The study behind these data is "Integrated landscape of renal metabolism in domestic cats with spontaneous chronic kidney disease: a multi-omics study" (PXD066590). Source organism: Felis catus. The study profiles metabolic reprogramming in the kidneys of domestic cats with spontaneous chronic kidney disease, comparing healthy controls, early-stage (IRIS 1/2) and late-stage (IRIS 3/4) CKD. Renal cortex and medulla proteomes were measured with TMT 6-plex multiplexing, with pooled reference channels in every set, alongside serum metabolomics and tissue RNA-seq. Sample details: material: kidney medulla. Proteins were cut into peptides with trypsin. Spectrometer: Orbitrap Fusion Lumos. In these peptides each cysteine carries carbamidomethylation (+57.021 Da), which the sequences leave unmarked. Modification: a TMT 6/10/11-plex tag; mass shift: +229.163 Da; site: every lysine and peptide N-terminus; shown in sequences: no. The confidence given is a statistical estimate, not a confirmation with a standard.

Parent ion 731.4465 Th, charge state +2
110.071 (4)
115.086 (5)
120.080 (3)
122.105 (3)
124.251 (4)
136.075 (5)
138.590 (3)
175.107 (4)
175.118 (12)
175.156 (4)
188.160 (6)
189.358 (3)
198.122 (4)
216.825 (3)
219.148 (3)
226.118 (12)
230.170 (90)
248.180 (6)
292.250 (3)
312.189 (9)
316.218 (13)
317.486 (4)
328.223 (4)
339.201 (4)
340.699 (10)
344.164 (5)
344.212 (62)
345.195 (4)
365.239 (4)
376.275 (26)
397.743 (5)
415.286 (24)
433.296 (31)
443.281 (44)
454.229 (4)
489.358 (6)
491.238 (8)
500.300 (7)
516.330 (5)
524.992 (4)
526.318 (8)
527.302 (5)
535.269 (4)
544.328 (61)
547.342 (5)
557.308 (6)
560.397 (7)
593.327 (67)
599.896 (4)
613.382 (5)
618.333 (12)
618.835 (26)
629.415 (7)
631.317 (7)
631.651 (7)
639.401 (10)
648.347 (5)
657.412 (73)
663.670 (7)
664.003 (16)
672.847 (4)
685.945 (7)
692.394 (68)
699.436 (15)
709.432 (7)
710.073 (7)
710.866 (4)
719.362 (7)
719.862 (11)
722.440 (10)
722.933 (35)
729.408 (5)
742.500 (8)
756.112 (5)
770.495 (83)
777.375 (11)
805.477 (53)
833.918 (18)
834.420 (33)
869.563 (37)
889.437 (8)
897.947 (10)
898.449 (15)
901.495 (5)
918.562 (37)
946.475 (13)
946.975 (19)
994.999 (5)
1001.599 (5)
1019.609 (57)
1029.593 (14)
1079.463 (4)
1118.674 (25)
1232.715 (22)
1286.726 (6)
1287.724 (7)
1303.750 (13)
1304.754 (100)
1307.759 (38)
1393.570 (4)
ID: NVTLLVCGK [0.99]
PTMs: only the fixed ones
Elemental formula: C59[13C]8H118N14[15N]2O17S
Precursor error: -0.4 ppm
Bond coverage: 8 of 8
Source protein: PDZ domain-containing protein (PDZK1, A0ABI7ZKX1)
Residues: 522-530
Species: Felis catus
Precursor neutral mass: 1460.878 Da
Ion assignments: tag ion = 230.170, a1 = 316.218, internal-TLL = 328.223, b1 = 344.212, y1 = 376.275, a2 = 415.286, y2 = 433.296, b2 = 443.281, a3 = 516.330, b3-18 = 526.318, b3-17 = 527.302, b3 = 544.328, y3 = 593.327, a4 = 629.415, b4-18 = 639.401, b4 = 657.412, y4 = 692.394, prec-18(2+) = 722.440, prec-17(2+) = 722.933, a5 = 742.500, b5 = 770.495, y5 = 805.477, b6 = 869.563, y6 = 918.562, y7-18 = 1001.599, y7 = 1019.609, b7 = 1029.593, y8 = 1118.674